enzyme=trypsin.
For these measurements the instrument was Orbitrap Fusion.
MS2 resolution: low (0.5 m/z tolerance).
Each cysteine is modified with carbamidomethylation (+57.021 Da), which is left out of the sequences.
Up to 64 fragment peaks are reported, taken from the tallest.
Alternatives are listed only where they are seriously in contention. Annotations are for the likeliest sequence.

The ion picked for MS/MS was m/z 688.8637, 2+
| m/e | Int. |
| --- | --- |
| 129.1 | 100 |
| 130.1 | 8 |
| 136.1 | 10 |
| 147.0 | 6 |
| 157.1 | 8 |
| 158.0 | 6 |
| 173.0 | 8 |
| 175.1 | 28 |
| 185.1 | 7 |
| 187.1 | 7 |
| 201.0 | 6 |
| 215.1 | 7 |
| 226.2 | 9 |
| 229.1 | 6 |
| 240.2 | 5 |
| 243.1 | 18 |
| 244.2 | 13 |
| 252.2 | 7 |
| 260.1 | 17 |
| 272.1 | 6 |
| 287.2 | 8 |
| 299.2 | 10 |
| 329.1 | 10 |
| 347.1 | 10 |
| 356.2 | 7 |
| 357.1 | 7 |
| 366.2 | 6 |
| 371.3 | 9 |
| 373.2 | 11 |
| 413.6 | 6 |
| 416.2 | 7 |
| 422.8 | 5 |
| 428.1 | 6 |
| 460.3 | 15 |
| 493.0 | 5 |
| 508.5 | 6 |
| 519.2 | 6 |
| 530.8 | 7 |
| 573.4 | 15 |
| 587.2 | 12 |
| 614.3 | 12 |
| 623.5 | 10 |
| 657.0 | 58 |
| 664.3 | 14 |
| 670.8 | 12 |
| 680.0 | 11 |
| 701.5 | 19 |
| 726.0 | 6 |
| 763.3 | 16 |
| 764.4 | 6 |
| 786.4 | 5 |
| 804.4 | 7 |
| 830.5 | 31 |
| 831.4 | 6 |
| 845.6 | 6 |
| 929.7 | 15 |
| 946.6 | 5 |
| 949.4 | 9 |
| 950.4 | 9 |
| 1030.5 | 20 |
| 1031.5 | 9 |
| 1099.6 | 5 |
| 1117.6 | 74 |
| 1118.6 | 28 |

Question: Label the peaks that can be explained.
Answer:
  1117.6 y10
  830.5 y7
  1118.6 y10+i
  175.1 y1
  1030.5 y9
  701.5 y6
  243.1 b2-17
  260.1 b2
  929.7 y8
  460.3 y4
  573.4 y5
  680.0 precursor-18(2+)
  373.2 y3
  623.5 y11(2+)
  347.1 b3
  329.1 b3-18
  1031.5 y9+i
  157.1 y1-18
  356.2 y3-17
  804.4 b7
  831.4 y7+i
  1099.6 y10-18
  786.4 b7-18

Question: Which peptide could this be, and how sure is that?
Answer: MKSTVEQLSPTR (high)

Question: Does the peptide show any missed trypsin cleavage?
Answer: The sequence shows 1: after K2.